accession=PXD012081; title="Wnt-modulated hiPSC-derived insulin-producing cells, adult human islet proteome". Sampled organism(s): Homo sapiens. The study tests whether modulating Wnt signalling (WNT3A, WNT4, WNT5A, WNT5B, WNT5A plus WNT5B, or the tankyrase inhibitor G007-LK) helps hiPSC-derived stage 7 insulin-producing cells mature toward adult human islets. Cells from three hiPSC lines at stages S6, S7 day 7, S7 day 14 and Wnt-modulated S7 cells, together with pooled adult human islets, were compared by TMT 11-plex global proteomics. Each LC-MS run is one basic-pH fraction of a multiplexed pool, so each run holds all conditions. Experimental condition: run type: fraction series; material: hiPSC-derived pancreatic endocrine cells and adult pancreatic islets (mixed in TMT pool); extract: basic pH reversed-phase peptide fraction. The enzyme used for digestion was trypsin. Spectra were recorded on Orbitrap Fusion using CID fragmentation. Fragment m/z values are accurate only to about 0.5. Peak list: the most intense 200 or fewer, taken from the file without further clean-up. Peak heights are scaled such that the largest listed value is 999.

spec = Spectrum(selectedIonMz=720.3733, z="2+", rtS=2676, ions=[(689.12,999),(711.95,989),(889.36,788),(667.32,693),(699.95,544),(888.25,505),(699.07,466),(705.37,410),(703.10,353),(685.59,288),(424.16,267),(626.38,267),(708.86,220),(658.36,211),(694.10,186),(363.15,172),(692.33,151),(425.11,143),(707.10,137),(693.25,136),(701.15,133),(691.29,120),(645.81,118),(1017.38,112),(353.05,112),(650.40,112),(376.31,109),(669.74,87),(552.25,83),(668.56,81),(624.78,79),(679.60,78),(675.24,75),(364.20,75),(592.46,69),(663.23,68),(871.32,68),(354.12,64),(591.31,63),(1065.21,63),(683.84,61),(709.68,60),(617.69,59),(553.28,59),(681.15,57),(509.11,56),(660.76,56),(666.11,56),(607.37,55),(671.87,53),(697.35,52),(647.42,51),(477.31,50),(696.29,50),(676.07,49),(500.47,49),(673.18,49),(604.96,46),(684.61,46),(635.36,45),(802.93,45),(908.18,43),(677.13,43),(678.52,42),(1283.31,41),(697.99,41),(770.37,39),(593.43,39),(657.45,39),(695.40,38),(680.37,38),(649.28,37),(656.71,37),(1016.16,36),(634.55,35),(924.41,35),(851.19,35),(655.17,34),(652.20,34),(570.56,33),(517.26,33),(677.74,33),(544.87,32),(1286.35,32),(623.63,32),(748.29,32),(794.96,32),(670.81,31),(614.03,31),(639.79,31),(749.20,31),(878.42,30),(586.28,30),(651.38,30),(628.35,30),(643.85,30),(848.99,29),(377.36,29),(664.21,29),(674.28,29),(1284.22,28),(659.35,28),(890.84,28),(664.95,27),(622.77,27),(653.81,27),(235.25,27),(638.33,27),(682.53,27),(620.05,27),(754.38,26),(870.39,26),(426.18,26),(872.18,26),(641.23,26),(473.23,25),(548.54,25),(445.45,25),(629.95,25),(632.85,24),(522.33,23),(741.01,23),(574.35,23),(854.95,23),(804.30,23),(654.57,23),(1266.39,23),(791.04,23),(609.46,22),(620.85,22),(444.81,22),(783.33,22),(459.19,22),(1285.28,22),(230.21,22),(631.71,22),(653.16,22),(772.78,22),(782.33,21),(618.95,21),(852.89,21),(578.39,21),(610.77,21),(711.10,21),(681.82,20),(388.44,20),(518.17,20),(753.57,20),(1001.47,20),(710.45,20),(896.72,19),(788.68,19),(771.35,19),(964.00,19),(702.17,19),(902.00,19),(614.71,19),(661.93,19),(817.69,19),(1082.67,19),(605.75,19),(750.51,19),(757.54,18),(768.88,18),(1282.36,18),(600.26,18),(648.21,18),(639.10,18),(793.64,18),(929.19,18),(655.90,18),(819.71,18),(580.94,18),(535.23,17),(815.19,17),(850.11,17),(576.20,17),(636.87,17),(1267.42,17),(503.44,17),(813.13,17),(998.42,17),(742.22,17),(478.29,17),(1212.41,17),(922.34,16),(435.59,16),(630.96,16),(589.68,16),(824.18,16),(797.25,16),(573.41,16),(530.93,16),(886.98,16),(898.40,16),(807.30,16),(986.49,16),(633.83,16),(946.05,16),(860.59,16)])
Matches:
1. (ac)-M(ox)YAQPVTNTK(tmt): 99%
Mods: acetylation on the N-terminus, oxidation on M1 and a TMT 6/10/11-plex tag on K10; Molecular formula: C60[13C]4H103N14[15N]O20S; Monoisotopic mass: 1438.7329 Da; Error: -0.6 ppm; Intensity explained: 10%; Bond coverage: 8 of 9; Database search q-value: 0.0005; From protein: Phosphatidylinositol N-acetylglucosaminyltransferase subunit C (PIGC, Q92535); Location: 1-10; Taxon: Homo sapiens; Residues the ladder does not order: M1-Y2
Labelled peaks: b2 353.05 | y1 376.31 | y1 13C 377.36 | b3 424.16 | y2 477.31 | y2 13C 478.29 | b4 552.25 | y3 591.31 | b5 649.28 | y4 692.33 | b6 748.29 | y6 888.25